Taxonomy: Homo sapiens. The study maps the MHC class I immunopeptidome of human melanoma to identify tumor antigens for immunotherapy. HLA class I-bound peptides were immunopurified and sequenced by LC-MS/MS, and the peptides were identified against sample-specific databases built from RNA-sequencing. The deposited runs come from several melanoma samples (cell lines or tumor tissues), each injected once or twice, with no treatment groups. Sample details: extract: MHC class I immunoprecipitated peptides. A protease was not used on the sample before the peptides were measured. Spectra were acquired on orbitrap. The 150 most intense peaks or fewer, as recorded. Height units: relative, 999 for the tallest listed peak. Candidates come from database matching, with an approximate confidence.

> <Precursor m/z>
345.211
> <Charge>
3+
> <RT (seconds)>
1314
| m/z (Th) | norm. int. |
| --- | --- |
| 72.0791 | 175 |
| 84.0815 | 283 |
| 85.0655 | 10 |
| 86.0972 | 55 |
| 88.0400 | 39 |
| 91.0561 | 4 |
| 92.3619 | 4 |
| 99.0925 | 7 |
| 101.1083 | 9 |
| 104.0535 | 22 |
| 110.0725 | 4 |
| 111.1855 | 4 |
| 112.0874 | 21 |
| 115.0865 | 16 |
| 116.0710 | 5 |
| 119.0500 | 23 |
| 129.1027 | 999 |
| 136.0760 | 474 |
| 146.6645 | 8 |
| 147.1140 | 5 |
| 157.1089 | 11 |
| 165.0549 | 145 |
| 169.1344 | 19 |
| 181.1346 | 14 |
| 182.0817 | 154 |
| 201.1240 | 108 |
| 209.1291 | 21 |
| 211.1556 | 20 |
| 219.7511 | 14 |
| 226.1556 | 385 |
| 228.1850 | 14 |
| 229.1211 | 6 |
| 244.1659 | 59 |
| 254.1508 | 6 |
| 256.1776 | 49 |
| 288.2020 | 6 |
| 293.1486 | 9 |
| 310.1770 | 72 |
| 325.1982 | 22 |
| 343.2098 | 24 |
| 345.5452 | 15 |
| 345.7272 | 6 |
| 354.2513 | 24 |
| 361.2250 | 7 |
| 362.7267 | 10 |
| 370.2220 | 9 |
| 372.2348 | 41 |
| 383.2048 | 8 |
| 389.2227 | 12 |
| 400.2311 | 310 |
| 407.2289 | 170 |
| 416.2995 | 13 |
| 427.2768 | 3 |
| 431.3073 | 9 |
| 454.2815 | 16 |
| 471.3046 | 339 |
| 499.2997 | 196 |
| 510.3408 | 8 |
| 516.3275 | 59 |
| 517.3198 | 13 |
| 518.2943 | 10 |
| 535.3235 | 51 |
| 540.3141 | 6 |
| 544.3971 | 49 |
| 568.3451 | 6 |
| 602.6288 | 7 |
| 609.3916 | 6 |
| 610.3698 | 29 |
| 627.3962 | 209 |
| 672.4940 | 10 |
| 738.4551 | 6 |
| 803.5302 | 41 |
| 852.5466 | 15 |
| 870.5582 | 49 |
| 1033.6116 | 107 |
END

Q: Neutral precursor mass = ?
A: From (m/z − 1.00728) × 3 we get 1032.611 Da.

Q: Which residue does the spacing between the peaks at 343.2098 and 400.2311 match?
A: The two peaks differ by 57.0213; this matches glycine (G), residue mass 57.0215.

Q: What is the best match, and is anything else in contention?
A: RVSGVKPKY [almost certain, 99%]

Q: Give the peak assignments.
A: 136.0760 [Y immonium] | 471.3046 [a5] | 400.2311 [b4] | 84.0815 [K-NH3 immonium] | 627.3962 [b6] | 499.2997 [b5] | 72.0791 [V immonium] | 407.2289 [y3] | 182.0817 [y1] | 1033.6116 [prec] | 310.1770 [y2] | 535.3235 [y4] | 256.1776 [b2] | 372.2348 [a4] | 610.3698 [b6-NH3] | 343.2098 [b3] | 354.2513 [internal KPK] | 325.1982 [b3-H2O] | 112.0874 [R-NH3 immonium] | 852.5466 [b8] | 228.1850 [a2] | 389.2227 [y3-H2O] | 362.7267 [b7++] | 518.2943 [y4-NH3] | 101.1083 [K immonium] | 293.1486 [y2-NH3] | 383.2048 [b4-NH3]

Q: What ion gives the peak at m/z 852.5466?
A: Peak at m/z 852.5466, assigned b8: the first 8 residues (RVSGVKPK), charge 1+.